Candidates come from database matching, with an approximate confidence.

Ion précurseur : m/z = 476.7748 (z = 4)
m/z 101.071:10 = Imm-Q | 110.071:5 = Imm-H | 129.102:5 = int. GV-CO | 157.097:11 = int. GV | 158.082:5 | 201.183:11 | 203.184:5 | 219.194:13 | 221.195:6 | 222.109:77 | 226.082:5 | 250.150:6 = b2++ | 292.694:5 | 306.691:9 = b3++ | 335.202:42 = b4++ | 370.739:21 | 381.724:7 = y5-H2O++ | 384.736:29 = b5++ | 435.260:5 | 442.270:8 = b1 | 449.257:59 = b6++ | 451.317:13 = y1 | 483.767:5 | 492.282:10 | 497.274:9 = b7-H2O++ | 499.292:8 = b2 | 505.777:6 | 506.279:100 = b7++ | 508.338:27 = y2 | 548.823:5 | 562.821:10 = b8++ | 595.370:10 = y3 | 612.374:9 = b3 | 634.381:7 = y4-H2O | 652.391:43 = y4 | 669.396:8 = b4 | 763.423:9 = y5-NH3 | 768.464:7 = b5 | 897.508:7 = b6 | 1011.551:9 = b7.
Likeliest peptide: [+304.2054]-HGIGVENLQGSGK[+304.2054]
Confidence in the match: high, 99%
Alternative assignments: nothing close
Mods: an iTRAQ 8-plex tag on the N-terminus and an iTRAQ 8-plex tag on K13
Chemical formula: C68[13C]14H138N24[15N]2O25
Calculated monoisotopic mass: 1903.0737 Da
Share of listed intensity explained: 72%
Cleavages seen: 12 of 12
Residues whose order the peaks leave open: none

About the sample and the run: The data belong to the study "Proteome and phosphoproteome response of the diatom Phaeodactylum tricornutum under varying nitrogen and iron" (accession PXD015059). The analysed material came from Phaeodactylum tricornutum. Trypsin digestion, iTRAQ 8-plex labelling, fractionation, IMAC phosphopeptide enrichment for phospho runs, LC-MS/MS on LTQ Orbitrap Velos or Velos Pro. Sample conditions: material: cells; fraction: fraction 4. Measured on LTQ Orbitrap Velos.